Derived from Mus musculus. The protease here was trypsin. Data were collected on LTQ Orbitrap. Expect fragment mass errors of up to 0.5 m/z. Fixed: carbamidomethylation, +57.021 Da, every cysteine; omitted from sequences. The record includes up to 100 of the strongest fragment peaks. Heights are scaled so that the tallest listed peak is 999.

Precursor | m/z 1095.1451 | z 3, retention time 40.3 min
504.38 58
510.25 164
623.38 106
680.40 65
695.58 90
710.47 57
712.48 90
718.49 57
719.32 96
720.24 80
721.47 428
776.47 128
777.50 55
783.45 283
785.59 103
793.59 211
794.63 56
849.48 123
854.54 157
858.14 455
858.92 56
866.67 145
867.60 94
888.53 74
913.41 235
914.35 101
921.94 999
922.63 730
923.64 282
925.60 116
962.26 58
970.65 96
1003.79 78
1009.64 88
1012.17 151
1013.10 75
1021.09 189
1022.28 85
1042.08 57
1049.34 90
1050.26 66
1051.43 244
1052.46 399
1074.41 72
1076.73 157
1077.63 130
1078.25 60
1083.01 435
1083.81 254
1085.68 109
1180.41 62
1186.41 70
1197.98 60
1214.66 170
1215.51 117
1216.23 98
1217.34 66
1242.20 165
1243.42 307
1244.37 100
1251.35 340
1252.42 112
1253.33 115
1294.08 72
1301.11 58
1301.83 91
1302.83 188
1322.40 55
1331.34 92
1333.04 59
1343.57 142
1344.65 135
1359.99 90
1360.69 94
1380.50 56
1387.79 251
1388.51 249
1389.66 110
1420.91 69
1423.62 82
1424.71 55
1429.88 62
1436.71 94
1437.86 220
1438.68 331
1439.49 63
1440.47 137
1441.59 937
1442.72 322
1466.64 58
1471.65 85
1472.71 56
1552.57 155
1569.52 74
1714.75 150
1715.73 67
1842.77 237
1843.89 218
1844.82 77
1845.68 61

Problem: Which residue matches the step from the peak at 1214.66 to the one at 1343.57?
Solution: The residue matching the gap of 128.91 is glutamate (E), residue mass 129.04.

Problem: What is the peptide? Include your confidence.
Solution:
1) AADAHVDAHYYEQNEQPTGTCAACITGGNR[+6.0201] [99%]

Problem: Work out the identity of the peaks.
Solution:
510.25 → y5
623.38 → y6
680.40 → b7
721.47 → y14++
776.47 → y15-H2O++
783.45 → y7
785.59 → y15++
793.59 → b14++
854.54 → y8
858.14 → b15++
888.53 → b9
921.94 → b16++
925.60 → y9 or b25+++
970.65 → b17++
1009.64 → y27+++
1012.17 → b18-H2O++
1021.09 → b18++
1049.34 → b19++
1051.43 → b10
1085.68 → y10
1214.66 → b11
1242.20 → b23-H2O++
1243.42 → y12
1244.37 → y12 isotope
1251.35 → b23++
1302.83 → y23++
1331.34 → b24++
1343.57 → b12
1359.99 → y24++
1387.79 → b25++
1423.62 → y14-H2O
1441.59 → y14
1442.72 → y14 isotope
1466.64 → b27++
1471.65 → b13
1472.71 → b13 isotope
1552.57 → b29++ or y15-NH3
1569.52 → y15
1714.75 → b15
1715.73 → b15 isotope
1842.77 → b16
1843.89 → b16 isotope

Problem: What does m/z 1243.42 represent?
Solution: m/z 1243.42, ion y12, the last 12 residues (GTCAACITGGNR), charge 1+.

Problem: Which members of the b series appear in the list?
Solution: b7, b9, b10, b11, b12, b13, b14, b15, b16, b17, b18, b19, b23, b24, b25 and b27.

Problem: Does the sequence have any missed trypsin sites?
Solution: Zero missed sites.

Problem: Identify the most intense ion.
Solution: For m/z 921.94, the assignment is b16++: the first 16 residues (AADAHVDAHYYEQNEQ), charge 2+.